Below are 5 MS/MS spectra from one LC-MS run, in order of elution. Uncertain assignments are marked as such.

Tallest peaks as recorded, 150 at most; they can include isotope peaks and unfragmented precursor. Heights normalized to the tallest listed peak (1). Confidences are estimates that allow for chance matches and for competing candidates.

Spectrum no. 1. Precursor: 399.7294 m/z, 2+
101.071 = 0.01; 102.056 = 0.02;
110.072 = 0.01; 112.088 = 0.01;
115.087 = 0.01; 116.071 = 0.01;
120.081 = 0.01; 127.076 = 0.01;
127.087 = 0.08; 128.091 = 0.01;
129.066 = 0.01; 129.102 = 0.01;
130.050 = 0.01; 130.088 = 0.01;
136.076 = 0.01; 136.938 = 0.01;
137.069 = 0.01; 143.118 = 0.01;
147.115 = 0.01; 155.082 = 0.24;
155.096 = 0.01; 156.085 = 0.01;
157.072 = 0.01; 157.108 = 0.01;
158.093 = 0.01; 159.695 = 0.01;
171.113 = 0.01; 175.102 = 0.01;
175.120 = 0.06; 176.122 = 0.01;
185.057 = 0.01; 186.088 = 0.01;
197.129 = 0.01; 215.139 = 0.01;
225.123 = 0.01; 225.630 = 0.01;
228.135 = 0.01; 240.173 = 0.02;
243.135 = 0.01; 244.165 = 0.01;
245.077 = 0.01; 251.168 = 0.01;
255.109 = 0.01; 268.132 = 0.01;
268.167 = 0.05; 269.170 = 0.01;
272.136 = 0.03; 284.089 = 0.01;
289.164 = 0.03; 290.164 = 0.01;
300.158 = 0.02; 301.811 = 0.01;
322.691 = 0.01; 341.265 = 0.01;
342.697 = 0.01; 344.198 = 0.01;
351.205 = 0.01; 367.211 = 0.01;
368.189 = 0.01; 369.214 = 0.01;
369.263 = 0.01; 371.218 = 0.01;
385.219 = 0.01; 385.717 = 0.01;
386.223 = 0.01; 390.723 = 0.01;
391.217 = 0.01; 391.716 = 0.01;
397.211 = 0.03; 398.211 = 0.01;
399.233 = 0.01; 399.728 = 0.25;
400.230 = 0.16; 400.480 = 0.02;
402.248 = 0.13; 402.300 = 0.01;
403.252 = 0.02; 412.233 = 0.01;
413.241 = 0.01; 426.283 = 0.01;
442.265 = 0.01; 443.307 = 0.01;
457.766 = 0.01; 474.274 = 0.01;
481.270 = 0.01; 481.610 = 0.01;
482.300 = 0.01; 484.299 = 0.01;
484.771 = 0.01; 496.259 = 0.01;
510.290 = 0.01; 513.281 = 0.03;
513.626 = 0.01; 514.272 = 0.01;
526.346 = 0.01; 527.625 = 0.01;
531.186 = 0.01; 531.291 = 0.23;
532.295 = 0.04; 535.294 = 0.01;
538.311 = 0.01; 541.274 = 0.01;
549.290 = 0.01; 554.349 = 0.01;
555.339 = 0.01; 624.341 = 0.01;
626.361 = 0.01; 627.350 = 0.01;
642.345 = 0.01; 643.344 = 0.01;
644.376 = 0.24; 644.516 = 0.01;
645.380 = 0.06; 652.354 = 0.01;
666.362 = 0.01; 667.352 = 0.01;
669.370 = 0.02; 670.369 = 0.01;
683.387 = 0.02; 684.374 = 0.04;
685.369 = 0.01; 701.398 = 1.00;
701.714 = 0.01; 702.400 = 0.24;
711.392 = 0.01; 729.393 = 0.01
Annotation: 701.398 (y(6)); 399.728 (p^2+); 702.400 (y(6) 13C); 644.376 (y(5)); 155.082 (b(2)); 531.291 (y(4)); 400.230 (p^2+ 13C); 402.248 (y(3)); 127.087 (a(2)); 645.380 (y(5) 13C); 175.120 (y(1)); 268.167 (b(3)); 532.295 (y(4) 13C); 684.374 (y(6)-NH3); 272.136 (y(2)-NH3); 289.164 (y(2)); 397.211 (b(4)); 513.281 (y(4)-H2O); 102.056 (imm(E)); 683.387 (y(6)-H2O); 240.173 (a(3)); 300.158 (int(GLE)); 403.252 (y(3) 13C); 143.118 (int(GL-CO)); 385.219 (y(3)-NH3); 390.723 (p-H2O^2+); 391.217 (p-NH3^2+); 243.135 (int(LE)); 158.093 (y(1)-NH3); 112.088 (imm(R-NH3)); 369.214 (a(4)); 156.085 (b(2) 13C); 627.350 (y(5)-NH3); 171.113 (int(GL)); 510.290 (b(5)); 351.205 (y(6)^2+); 391.716 (p-NH3^2+ 13C); 215.139 (int(LE-CO)); 157.108 (y(1)-H2O); 482.300 (a(5)); 322.691 (y(5)^2+); 228.135 (int(LN)); 269.170 (b(3) 13C); 398.211 (b(4) 13C); 413.241 (int(GLEL)); 386.223 (y(3)-NH3 13C); 176.122 (y(1) 13C); 225.123 (int(LE-H2O)); 128.091 (a(2) 13C); 626.361 (y(5)-H2O); 624.341 (b(6)); 290.164 (y(2) 13C)
Leading candidate: PGLELNR (almost certain)

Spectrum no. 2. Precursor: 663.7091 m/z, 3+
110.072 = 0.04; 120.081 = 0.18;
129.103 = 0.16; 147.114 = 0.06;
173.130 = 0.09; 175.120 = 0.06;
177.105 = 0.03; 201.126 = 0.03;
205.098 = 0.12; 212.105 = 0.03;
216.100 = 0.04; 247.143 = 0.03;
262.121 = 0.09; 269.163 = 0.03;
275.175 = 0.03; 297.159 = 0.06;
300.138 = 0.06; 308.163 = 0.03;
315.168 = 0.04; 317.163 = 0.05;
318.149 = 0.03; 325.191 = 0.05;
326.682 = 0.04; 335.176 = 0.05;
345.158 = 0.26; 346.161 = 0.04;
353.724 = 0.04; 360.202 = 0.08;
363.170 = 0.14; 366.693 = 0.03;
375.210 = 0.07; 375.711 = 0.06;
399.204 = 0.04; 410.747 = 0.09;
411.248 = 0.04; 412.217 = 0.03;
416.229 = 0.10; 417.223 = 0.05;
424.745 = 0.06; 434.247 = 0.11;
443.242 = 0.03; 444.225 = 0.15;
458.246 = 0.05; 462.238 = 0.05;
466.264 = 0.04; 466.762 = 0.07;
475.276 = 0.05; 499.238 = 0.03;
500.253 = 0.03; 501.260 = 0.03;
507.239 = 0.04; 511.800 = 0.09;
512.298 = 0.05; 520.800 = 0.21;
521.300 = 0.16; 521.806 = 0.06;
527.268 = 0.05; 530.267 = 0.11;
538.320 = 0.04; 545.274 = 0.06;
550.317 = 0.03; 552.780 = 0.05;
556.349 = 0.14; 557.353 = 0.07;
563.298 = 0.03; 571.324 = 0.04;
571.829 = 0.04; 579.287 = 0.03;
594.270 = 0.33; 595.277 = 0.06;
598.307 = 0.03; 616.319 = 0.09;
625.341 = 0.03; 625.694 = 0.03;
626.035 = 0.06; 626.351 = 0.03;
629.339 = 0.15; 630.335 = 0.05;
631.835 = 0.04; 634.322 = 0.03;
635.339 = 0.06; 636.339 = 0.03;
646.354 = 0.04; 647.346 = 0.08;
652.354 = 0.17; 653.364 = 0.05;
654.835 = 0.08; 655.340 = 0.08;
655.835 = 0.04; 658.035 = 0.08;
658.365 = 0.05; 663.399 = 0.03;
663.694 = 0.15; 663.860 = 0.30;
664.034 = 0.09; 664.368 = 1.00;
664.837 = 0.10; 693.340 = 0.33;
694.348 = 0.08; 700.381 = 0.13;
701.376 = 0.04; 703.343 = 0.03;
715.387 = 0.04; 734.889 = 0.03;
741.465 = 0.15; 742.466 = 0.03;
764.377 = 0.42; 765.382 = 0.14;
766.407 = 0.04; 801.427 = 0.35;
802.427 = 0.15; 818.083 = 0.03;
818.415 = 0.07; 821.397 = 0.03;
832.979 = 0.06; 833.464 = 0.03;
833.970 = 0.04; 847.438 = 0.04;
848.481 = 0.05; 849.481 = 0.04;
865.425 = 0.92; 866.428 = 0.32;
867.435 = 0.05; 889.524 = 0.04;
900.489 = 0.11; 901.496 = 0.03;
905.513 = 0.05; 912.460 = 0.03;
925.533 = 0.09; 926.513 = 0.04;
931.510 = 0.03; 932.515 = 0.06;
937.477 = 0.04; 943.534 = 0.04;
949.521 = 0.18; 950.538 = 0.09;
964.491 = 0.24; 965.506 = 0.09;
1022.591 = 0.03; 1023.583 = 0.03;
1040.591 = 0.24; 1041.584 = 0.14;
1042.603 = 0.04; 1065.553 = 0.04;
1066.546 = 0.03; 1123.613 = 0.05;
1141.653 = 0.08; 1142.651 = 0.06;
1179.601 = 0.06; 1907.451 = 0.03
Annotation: 801.427 (b(15)^2+); 1040.591 (y(10)); 520.800 (y(10)^2+); 949.521 (b(9)); 652.354 (b(6)); 521.300 (y(10)^2+ 13C); 129.103 (y(1)-H2O); 741.465 (y(8)); 556.349 (y(6)); 416.229 (b(8)-NH3^2+); 616.319 (b(11)-NH3^2+); 1141.653 (y(11)); 658.035 (p-NH3^3+); 557.353 (y(6) 13C); 375.210 (b(7)^2+); 466.762 (b(9)-NH3^2+); 932.515 (b(9)-NH3); 635.339 (b(6)-NH3); 1142.651 (y(11) 13C); 424.745 (b(8)^2+); 375.711 (b(7)^2+ 13C); 147.114 (y(1)); 832.979 (y(16)^2+); 521.806 (y(10)^2+ 13C2); 1123.613 (y(11)-H2O); 848.481 (b(8)); 658.365 (p-NH3^3+ 13C); 653.364 (b(6) 13C); 475.276 (b(9)^2+); 325.191 (b(3)); 849.481 (b(8) 13C); 571.829 (y(11)^2+ 13C); 571.324 (y(11)^2+); 943.534 (y(9)); 889.524 (y(17)^2+); 326.682 (b(6)^2+); 926.513 (y(9)-NH3); 466.264 (b(9)-H2O^2+); 538.320 (b(5)); 500.253 (int(VTPW(+15.99))); 1023.583 (y(10)-NH3); 742.466 (y(8) 13C); 636.339 (b(6)-NH3 13C); 275.175 (y(3)); 366.693 (b(7)-NH3^2+); 201.126 (y(2)-NH3); 308.163 (b(3)-NH3); 931.510 (b(9)-H2O); 625.694 (y(18)^3+); 212.105 (b(2))
Leading candidate: NPIGRNPVTPW(+15.99)GKPALGAK (more likely than not)

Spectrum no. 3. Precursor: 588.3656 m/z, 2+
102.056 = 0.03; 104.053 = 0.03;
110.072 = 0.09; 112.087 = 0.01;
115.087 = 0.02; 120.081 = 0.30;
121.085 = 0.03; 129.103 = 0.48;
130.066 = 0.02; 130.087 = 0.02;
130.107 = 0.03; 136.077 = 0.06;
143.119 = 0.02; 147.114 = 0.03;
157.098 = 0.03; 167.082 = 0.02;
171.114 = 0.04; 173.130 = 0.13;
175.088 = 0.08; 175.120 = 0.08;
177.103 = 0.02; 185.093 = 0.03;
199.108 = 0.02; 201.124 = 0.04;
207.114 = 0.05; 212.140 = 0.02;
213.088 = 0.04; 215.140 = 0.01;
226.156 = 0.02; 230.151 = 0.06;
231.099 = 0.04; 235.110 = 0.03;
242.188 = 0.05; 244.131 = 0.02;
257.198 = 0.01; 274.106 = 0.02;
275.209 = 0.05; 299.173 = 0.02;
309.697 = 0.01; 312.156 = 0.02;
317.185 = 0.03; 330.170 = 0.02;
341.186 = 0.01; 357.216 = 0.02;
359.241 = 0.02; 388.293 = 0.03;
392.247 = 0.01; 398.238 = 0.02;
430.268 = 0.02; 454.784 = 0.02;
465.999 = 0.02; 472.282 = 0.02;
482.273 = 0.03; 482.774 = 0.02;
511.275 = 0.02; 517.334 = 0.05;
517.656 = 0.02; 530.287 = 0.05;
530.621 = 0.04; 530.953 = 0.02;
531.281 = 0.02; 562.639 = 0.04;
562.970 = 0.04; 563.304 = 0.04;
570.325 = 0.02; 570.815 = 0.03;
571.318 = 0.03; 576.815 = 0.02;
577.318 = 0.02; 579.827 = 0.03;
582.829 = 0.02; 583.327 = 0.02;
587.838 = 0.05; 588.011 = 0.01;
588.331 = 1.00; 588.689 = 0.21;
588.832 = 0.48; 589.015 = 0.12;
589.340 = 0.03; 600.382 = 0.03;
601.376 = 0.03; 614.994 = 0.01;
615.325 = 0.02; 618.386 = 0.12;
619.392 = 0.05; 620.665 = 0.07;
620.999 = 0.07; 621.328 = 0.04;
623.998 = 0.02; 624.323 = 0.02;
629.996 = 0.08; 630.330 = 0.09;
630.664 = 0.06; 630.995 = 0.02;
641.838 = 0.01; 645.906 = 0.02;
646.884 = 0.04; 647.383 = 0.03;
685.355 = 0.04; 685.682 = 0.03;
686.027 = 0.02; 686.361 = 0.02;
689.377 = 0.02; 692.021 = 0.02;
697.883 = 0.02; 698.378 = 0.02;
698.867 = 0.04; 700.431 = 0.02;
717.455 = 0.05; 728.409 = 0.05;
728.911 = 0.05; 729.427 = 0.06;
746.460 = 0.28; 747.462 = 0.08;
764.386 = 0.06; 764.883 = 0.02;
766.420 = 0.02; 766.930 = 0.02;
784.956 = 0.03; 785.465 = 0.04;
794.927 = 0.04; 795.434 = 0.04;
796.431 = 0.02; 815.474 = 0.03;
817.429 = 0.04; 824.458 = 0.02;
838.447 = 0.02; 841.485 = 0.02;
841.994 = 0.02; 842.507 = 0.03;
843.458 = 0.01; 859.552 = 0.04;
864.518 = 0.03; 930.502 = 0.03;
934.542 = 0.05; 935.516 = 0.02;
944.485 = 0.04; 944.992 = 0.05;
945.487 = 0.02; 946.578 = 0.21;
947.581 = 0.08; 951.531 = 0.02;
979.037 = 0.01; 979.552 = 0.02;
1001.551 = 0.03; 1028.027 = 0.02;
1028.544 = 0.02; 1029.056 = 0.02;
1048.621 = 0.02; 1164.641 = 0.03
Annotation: 120.081 (imm(F)); 746.460 (y(6)); 946.578 (y(8)); 175.120 (y(1)); 947.581 (y(8) 13C); 747.462 (y(6) 13C); 729.427 (y(6)-NH3); 230.151 (b(2)); 859.552 (y(7)); 317.185 (b(3)); 121.085 (imm(F) 13C); 299.173 (b(3)-H2O); 212.140 (b(2)-H2O); 430.268 (b(4)); 112.087 (imm(R-NH3))
Leading candidate: TKSIPLFTLR (about even)

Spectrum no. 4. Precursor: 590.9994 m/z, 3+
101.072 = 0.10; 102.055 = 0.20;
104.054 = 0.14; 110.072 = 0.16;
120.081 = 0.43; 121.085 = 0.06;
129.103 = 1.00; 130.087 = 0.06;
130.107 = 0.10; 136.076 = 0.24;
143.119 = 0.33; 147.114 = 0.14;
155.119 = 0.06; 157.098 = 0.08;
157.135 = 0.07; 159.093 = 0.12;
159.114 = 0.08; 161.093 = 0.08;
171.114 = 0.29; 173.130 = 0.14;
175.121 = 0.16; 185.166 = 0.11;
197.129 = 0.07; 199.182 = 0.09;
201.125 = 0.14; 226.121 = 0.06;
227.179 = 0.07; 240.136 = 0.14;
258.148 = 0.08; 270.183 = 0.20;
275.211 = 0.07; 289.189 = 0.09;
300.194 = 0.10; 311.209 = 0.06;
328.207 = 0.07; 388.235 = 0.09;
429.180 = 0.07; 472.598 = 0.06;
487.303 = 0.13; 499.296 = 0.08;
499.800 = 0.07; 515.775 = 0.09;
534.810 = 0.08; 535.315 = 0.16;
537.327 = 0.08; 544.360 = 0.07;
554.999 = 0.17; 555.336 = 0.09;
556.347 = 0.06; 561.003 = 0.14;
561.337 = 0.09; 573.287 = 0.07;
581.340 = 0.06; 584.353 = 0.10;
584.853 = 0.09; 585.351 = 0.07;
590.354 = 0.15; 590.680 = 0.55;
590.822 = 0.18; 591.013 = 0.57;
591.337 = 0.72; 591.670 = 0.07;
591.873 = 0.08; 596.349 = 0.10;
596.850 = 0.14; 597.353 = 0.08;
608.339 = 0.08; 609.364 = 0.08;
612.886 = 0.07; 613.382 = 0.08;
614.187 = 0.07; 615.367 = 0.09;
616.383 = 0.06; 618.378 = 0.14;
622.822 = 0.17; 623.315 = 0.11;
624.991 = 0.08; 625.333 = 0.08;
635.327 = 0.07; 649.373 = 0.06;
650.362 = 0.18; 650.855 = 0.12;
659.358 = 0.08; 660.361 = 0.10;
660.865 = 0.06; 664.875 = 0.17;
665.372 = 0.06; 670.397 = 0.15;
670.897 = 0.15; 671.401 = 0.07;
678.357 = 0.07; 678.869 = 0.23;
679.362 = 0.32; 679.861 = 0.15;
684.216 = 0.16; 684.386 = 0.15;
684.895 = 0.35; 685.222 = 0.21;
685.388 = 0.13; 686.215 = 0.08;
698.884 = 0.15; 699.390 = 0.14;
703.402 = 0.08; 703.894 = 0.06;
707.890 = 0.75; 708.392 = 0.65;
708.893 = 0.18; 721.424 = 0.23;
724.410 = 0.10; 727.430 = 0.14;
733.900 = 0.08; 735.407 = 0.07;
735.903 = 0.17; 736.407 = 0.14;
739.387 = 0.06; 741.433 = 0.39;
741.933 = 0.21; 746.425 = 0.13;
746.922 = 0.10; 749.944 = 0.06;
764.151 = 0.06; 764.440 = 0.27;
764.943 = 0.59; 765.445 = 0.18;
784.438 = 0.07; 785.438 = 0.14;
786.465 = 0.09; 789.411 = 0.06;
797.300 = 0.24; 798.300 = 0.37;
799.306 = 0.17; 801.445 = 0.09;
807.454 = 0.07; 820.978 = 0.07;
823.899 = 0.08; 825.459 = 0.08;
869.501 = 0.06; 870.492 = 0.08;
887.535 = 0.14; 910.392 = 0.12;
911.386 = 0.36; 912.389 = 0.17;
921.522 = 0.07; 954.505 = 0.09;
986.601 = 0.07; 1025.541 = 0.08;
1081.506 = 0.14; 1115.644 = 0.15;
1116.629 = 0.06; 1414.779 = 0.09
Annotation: 679.362 (y(12)^2+); 102.055 (imm(E)); 735.903 (y(13)^2+); 622.822 (y(11)^2+); 175.121 (y(1)); 670.397 (y(5)); 679.861 (y(12)^2+ 13C); 736.407 (y(13)^2+ 13C); 785.438 (y(6)); 173.130 (a(2)); 201.125 (b(2)); 300.194 (b(3)); 515.775 (y(9)^2+); 573.287 (y(10)^2+); 671.401 (y(5) 13C)
Leading candidate: SLVILVDSSADIPRER as its M+1 isotope (highly likely)

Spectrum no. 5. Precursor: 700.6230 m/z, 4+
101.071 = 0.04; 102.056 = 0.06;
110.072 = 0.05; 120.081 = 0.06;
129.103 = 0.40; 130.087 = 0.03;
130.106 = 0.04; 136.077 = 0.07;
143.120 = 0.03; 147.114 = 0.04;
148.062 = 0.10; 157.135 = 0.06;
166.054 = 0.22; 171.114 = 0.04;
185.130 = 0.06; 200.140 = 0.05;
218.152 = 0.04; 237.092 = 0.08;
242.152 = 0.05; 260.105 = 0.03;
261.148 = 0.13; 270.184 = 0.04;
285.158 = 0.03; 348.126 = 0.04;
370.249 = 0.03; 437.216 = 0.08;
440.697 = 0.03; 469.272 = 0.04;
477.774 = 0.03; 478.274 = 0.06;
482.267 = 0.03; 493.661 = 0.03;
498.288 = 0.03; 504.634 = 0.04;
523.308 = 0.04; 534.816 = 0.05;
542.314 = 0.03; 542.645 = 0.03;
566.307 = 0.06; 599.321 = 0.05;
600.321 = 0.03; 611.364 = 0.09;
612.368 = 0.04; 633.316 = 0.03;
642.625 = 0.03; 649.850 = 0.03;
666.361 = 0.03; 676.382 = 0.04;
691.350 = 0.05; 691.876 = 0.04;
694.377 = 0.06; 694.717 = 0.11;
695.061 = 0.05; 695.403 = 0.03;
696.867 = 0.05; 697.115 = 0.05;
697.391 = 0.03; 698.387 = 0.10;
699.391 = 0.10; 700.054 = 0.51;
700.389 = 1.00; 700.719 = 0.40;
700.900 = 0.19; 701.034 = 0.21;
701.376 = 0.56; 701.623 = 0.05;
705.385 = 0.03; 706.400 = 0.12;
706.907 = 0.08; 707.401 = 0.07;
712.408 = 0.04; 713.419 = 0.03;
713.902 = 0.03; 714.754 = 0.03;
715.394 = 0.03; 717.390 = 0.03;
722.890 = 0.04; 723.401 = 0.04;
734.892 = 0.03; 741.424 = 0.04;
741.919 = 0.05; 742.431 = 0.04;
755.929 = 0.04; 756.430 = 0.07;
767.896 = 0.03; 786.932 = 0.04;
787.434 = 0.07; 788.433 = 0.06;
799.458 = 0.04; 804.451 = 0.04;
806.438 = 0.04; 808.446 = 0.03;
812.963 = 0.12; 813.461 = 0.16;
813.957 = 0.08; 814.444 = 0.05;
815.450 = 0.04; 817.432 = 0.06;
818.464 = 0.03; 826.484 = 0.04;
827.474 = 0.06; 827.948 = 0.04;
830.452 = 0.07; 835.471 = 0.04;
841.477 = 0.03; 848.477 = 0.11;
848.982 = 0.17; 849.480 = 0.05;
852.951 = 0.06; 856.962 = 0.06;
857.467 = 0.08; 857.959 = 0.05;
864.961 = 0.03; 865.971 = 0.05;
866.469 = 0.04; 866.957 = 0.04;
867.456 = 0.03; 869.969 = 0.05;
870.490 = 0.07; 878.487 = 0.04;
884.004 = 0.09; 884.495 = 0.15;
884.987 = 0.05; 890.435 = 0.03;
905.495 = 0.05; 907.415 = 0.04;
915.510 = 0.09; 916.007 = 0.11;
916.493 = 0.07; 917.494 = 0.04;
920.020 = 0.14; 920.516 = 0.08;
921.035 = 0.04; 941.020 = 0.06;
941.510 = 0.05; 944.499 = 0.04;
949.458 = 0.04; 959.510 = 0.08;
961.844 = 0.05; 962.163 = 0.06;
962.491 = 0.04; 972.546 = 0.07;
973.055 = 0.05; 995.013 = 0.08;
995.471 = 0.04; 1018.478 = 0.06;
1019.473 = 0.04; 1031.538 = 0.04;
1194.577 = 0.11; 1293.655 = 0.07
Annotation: 166.054 (y(1)); 916.007 (b(18)^2+ 13C); 915.510 (b(18)^2+); 437.216 (b(4)); 857.467 (y(24)^3+); 237.092 (y(2)); 787.434 (b(15)^2+ 13C); 136.077 (imm(Y)); 830.452 (b(16)^2+); 102.056 (imm(E)); 856.962 (b(17)-H2O^2+); 110.072 (imm(H)); 865.971 (b(17)^2+); 878.487 (b(25)^3+); 101.071 (imm(Q)); 786.932 (b(15)^2+); 866.469 (b(17)^2+ 13C); 348.126 (y(3)-H2O); 713.902 (b(14)-H2O^2+); 666.361 (b(13)^2+); 714.754 (b(21)^3+); 482.267 (b(14)^3+)
Leading candidate: DIAHPISAAAREVIQSAVLKAYQEAM(+15.99) as its M+1 isotope (highly likely)

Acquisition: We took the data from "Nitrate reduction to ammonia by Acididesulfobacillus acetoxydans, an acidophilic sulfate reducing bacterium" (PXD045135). The sample was taken from Acididesulfobacillus acetoxydans. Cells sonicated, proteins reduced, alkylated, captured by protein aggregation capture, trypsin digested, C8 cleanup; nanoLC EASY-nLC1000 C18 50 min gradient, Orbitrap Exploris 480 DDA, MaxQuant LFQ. Sample conditions: strain: DSM 29876; material: cells; medium: anoxic basal medium with glycerol and yeast extract; time: mid-exponential phase; treatment: sulfate as electron acceptor (20 mM sulfate). The peptides result from digestion with trypsin. MS/MS on Orbitrap Exploris 480, fragmentation by HCD.